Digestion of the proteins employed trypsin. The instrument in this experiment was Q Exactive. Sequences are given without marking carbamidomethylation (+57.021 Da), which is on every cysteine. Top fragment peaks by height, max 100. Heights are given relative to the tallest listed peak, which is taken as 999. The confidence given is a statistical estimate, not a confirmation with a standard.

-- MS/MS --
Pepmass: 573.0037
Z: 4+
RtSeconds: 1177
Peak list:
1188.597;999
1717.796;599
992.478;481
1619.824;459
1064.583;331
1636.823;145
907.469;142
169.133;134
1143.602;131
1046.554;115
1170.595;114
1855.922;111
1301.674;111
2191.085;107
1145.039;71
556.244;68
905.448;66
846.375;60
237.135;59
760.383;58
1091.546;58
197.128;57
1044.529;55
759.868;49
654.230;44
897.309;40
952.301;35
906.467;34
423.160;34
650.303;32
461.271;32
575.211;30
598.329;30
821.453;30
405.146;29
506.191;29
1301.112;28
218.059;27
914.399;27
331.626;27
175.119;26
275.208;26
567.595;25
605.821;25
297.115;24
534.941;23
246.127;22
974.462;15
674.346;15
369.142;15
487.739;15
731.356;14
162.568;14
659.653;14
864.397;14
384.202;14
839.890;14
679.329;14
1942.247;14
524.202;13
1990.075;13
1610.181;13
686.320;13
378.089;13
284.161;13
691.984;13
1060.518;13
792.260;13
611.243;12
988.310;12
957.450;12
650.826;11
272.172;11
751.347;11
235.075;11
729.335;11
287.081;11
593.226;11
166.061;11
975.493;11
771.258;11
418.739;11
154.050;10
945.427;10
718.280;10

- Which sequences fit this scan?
  1. SM(ox)STTSCGCLPVSGSYHGEKK, near certain

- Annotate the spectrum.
  275.208: y2
461.271: y4
598.329: y5
905.448: y8
992.478: y9
1091.546: y10
1188.597: y11
1301.674: y12
731.356: y13^2
759.868: y14^2
839.890: y15^2
235.075: b2
423.160: b4
524.202: b5
611.243: b6
771.258: b7
988.310: b9
974.462: y9-H2O
487.739: y9-H2O^2
1170.595: y11-H2O
751.347: y14-NH3^2
405.146: b4-H2O
506.191: b5-H2O
593.226: b6-H2O
284.161: int(PVS)
378.089: int(CGC)

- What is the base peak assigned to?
  m/z 1188.597 is assigned as y11, that is, the last 11 residues (PVSGSYHGEKK), charge 1+.

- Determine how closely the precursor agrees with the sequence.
  The computed m/z is 573.0041; the error is therefore -0.6 ppm.

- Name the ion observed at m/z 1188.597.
  m/z 1188.597 is labelled y11, which refers to the last 11 residues (PVSGSYHGEKK), charge 1+.